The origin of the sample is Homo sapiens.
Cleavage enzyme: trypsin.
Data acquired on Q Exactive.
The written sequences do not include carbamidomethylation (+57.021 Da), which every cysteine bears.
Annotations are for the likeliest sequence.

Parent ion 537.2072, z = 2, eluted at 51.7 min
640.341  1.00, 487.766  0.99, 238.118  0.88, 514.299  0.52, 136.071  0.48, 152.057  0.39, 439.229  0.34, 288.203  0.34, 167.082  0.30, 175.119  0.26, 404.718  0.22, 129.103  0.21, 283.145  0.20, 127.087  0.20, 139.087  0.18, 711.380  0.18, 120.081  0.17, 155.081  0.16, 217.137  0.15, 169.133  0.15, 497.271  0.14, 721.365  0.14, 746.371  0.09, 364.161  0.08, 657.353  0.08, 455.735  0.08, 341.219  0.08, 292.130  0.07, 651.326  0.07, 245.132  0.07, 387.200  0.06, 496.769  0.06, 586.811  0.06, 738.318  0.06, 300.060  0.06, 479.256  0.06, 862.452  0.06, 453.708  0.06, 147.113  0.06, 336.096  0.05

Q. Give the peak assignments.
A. 175.119 y1 +R; 288.203 y2 +L; 514.299 y4 +PE; 738.318 y6 +GS[Phospho]; 453.708 y8 2+ +PA; 336.096 b3 +S[Phospho]PA; 497.271 y4-NH3; 640.341 y6-H3PO4; 711.380 y7-H3PO4; 404.718 y8-H3PO4 2+; 167.082 b2-H3PO4; 238.118 b3-H3PO4

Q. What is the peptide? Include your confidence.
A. S[Phospho]PAGS[Phospho]PELR - near certain, 99%

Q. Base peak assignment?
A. The signal at m/z 640.341 corresponds to y6-H3PO4, namely the last 6 residues (GSPELR), charge 1+ after loss of phosphoric acid.

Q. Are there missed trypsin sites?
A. None were missed.